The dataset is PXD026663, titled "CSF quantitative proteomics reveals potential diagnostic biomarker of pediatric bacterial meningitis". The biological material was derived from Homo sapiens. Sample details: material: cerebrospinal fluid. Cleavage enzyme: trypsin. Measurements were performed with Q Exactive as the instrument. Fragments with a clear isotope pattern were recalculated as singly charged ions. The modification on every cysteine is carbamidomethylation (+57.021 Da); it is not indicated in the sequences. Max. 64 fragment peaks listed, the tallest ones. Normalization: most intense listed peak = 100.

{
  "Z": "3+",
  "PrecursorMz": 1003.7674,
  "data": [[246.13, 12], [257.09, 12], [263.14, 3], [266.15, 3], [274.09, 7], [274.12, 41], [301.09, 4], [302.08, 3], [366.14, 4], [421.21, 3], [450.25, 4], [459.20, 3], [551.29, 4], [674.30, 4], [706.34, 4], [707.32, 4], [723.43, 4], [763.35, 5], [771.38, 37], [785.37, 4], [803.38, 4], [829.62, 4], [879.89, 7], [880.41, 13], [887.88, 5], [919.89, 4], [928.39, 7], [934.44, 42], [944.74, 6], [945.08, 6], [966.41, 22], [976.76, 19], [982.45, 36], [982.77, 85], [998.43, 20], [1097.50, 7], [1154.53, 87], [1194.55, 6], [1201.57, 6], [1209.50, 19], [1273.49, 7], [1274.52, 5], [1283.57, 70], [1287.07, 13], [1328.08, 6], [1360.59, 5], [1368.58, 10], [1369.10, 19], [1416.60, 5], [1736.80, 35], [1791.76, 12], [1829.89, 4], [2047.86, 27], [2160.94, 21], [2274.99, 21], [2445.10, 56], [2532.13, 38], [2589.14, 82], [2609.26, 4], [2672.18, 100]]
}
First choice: LCM(ox)GSGLNLCEPNNKEGYYGYTGAFR and a sodium ion in place of a proton (+21.982 Da), position not fixed by the fragments
Confidence: 90%
Peak annotations:
y(4)	450.25
y(5)	551.29
y(7)	771.38
y(8)	934.44
y(9)	1097.50
y(10)	1154.53
y(11)	1283.57
y(12)^2	706.34
y(13)^2	763.35
y(15)	1736.80
y(17)	2047.86
y(18)	2160.94
y(19)	2274.99
y(20)^2	1194.55
y(21)	2445.10
y(22)	2532.13
y(23)	2589.14
y(24)^2	1368.58
b(2)	274.12
b(11)	1273.49
b(16)^2	928.39
y(8)-NH3^2	459.20
y(24)-CH4SO	2672.18
b(11)-CH4SO	1209.50
b(16)-NH3^2	919.89
a(2)	246.13